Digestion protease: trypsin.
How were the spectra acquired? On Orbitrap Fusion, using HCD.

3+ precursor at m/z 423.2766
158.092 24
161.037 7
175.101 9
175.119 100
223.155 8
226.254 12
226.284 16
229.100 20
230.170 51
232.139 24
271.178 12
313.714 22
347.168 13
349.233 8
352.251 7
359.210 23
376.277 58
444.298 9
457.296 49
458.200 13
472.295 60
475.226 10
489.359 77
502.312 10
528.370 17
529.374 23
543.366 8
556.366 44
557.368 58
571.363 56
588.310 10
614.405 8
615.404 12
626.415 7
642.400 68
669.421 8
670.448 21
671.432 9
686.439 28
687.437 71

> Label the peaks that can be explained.
230.170 intact tag
313.714 y3(2+)
349.233 y4(2+)
359.210 b1
376.277 y1
444.298 a2
472.295 b2
489.359 y2
543.366 a3
571.363 b3
614.405 a4
626.415 y3
642.400 b4

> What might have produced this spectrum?
(tmt)-ELVAHLK(tmt) - 0.99